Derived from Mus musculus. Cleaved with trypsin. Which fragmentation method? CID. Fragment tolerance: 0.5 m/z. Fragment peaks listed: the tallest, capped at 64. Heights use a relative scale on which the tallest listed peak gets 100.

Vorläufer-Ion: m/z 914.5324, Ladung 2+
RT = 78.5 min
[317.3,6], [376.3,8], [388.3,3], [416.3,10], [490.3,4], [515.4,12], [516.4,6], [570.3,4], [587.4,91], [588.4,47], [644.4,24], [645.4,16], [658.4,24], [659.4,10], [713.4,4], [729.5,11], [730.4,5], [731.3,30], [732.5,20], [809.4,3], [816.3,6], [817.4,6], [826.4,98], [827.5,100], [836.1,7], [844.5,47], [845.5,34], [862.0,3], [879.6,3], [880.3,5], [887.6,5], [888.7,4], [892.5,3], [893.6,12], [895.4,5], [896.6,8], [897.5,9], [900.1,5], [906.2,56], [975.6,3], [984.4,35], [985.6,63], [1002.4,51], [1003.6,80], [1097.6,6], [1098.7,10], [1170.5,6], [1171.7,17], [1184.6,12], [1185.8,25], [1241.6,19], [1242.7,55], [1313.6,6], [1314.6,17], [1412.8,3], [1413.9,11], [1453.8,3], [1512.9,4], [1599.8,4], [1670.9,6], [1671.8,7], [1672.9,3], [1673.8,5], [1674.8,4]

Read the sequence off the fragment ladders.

The uncharged mass of the precursor at m/z 914.5324 (2+) is 1827.050 Da.

y fragments, read from the C-terminus, starting with one water and one proton (19.018):
y1 376.3: +357.3 = K(+229.16)
y2 490.3: +114.0 = N
y3 587.4: +97.1 = P
y4 658.4: +71.0 = A
y5 729.5: +71.1 = A
y6 826.4: +96.9 = P
y8 984.4: +158.0 = tentatively A + S, or G + T, order unknown
y9 1097.6: +113.2 = L/I
y10 1184.6: +87.0 = S
y11 1313.6: +129.0 = E
y12 1412.8: +99.2 = V
Remainder from the last y ion to MH+: 415.3 = tentatively W, or A + D, or E + G, or S + V, after taking off the terminal +229.16, order unknown

b-ion series, N-terminus onward, starting at 1.007 (a proton):
b1 317.3: +316.3 = S with the terminal +229.16
b2 416.3: +99.0 = V
b3 515.4: +99.1 = V
b4 644.4: +129.0 = E
b5 731.3: +86.9 = S
b6 844.5: +113.2 = L/I
b8 1002.4: +157.9 = tentatively A + S, or G + T, order unknown
b10 1170.5: +168.1 = tentatively A + P, order unknown
b11 1241.6: +71.1 = A
Delta (MH+ - H2O - last b): 568.4 = a stretch that the mass alone does not identify

That gives (tmt)-SVVESL[157.9]PAAPNK(tmt); these steps do not settle the rest. Mass does not tell L from I, so L stands for either.

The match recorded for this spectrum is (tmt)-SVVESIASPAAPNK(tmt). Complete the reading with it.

Gap 157.9 -> AS (158.069)
The peptide's calculated mass is 1827.051 Da.

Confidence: confident, 99%
Peak identities:
* 376.3 = y1
* 490.3 = y2
* 587.4 = y3
* 658.4 = y4
* 729.5 = y5
* 826.4 = y6
* 984.4 = y8
* 1097.6 = y9
* 1184.6 = y10
* 1313.6 = y11
* 1412.8 = y12
* 317.3 = b1
* 416.3 = b2
* 515.4 = b3
* 644.4 = b4
* 731.3 = b5
* 844.5 = b6
* 1002.4 = b8
* 1170.5 = b10
* 1241.6 = b11
* 570.3 = y3-NH3
* 809.4 = y6-NH3
* 895.4 = y7-H2O
* 896.6 = y7-NH3
* 713.4 = b5-H2O
* 897.5 = b7-H2O
* 388.3 = a2
* 887.6 = a7
* 588.4 = y3 M+1
* 659.4 = y4 M+1
* 730.4 = y5 M+1